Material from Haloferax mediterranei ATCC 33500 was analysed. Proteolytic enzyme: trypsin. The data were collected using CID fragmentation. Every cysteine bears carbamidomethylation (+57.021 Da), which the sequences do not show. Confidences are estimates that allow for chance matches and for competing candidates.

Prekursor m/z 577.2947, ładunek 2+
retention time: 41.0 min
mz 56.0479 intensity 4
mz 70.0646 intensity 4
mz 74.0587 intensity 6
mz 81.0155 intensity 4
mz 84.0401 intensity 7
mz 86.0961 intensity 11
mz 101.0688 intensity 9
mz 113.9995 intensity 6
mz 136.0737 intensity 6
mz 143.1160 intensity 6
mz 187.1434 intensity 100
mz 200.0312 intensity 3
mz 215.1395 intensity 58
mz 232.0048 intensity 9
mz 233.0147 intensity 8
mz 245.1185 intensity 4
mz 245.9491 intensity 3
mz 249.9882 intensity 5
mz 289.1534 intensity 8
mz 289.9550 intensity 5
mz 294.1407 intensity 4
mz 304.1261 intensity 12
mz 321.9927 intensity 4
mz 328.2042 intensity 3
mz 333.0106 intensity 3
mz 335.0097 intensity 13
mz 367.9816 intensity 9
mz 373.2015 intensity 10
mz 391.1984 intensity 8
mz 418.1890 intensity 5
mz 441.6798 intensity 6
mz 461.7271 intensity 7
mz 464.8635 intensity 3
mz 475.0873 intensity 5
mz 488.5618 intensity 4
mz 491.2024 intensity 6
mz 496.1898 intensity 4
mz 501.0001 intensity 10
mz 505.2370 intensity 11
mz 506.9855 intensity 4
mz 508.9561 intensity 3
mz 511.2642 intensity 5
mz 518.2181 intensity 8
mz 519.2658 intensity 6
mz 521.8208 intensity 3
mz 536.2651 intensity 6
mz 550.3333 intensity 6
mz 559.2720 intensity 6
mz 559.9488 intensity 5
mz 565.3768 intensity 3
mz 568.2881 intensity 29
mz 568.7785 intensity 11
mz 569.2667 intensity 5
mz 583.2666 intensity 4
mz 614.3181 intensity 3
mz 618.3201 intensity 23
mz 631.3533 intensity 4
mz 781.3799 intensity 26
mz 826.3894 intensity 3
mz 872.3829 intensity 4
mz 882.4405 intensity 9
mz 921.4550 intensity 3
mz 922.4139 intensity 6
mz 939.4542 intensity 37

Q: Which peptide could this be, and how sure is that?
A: TLGTYLSERN (99%)

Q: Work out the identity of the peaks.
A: a1 (74.0587); L/I immonium (86.0961); Y immonium (136.0737); a2 (187.1434); b2 (215.1395); b4 (373.2015); y6++ (391.1984); y4 (505.2370); b9++ (511.2642); b5 (536.2651); precursor-H2O++ (568.2881); precursor-NH3++ (568.7785); y5 (618.3201); b6-H2O (631.3533); y6 (781.3799); y7 (882.4405); y8-H2O (921.4550); y8-NH3 (922.4139); y8 (939.4542)

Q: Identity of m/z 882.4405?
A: m/z: 882.4405 | Ion: y7 | Description: the last 7 residues (TYLSERN), charge 1+